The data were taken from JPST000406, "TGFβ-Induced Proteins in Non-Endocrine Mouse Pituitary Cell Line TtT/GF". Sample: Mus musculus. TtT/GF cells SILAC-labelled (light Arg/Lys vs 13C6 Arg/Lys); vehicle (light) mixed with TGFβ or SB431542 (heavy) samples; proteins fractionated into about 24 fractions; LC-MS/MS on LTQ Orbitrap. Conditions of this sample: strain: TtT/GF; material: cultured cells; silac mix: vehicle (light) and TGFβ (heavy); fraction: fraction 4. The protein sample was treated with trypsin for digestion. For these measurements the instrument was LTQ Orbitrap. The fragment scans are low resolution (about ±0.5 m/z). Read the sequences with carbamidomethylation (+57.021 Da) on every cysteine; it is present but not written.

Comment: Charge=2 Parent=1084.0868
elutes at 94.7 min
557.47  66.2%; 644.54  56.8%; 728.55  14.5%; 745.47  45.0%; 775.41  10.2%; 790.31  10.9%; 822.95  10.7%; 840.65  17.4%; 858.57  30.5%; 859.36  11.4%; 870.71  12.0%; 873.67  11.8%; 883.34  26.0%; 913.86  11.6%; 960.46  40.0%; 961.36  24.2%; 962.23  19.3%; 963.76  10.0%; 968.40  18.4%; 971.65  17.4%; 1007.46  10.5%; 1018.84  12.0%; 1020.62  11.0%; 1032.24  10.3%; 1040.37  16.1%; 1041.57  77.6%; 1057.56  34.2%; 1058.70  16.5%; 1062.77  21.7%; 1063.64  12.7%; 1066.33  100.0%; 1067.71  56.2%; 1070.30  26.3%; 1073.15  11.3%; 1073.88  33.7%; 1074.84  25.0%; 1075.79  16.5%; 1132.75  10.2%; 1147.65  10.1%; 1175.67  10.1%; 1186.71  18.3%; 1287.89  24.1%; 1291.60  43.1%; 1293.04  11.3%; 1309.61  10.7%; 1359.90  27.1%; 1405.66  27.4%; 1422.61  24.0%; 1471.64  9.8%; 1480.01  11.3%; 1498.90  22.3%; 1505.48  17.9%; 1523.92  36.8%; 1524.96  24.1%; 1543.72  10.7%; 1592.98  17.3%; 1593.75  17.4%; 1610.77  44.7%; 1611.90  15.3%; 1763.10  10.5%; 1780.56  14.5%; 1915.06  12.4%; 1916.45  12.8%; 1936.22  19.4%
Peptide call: NLQVALEQAQTILTSPEVGR
Certainty: 0.90
Chemical formula: C93H159N27O32; Theoretical neutral mass: 2166.1644 Da; Share of listed intensity explained: 26%; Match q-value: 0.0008; Source protein: Nesprin-1 (Syne1, Q6ZWR6); Protein positions: 5641-5660
Identified fragments: y5 = 557.47, y6 = 644.54, y7 = 745.47, y8 = 858.57, y9 = 971.65, b12 = 1309.61, b14 = 1523.92, b15 = 1610.77, b18 = 1936.22, b15-H2O = 1592.98, b14 13C = 1524.96, b15 13C = 1611.90